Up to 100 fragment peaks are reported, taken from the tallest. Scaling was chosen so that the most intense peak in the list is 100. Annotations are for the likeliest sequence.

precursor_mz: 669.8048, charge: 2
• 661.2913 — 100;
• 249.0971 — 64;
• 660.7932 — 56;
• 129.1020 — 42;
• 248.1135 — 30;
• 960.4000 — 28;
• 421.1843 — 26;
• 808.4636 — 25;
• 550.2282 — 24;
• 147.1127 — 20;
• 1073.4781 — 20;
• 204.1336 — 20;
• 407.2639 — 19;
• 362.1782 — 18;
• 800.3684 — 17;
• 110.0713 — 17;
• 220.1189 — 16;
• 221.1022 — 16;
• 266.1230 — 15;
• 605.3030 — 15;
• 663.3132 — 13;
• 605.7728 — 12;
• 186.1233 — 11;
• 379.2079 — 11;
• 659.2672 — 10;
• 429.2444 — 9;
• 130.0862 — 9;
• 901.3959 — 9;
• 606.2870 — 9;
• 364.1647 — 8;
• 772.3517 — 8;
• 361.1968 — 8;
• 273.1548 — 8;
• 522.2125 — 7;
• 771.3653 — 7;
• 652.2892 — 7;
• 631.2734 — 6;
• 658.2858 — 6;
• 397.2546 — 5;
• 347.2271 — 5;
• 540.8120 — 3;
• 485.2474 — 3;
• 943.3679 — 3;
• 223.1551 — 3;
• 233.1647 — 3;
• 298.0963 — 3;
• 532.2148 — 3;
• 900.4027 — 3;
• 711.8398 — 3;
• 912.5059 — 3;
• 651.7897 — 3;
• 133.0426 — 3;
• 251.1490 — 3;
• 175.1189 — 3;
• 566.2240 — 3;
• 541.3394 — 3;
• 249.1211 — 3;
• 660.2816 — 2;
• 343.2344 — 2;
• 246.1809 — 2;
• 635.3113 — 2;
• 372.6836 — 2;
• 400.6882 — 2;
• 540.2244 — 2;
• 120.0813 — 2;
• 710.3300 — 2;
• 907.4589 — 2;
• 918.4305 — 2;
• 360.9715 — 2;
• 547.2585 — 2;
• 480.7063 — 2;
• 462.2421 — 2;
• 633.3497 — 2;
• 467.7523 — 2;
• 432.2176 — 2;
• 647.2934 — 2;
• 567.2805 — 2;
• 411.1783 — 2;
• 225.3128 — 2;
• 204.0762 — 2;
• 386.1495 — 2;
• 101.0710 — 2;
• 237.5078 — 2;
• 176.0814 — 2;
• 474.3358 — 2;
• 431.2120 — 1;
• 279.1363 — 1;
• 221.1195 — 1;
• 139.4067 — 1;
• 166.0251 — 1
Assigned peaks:
ion	m/z
y1 +K	147.11
y2 +G	204.13
y3 +C[+57.0215]	364.16
y4 +G	421.18
y5 +E	550.23
y6 +I	663.31
y7 +H	800.37
y7 2+	400.69
y8 +C[+57.0215]	960.40
y8 2+	480.71
y9 +I	1073.48
y10 2+ +H	605.77
b2 +QH	266.12
b3 +I	379.21
b7	918.43
y1-H2O	129.10
y1-NH3	130.09
y2-H2O	186.12
y5-H2O	532.21
y8-NH3	943.37
b2-H2O	248.11
b2-NH3	249.10
b3-H2O	361.20
b3-NH3	362.18
b4-NH3	522.21
b5-H2O	658.29
b5-NH3	659.27
b6-H2O	771.37
b6-NH3	772.35
b7-H2O	900.40
b7-NH3	901.40
a1	101.07
p-H2O 2+	660.79
p-NH3 2+	661.29
int HI-CO	223.16
int HI	251.15
int C[+57.0215]H	298.10
int HIC[+57.0215]	411.18
int C[+57.0215]HIE	540.22
imm. H	110.07
imm. C(cam)	133.04
Matches:
- QHIC[+57.0215]HIEGC[+57.0215]GK | 0.99
Mods: carbamidomethylation on C4 and carbamidomethylation on C9 | Precursor mass error: -1.4 ppm | Bonds covered: 10 of 10 | Order taken from the database: none

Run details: The biological source of the sample is Homo sapiens. Digestion of the proteins employed trypsin. Fragmentation mode: HCD.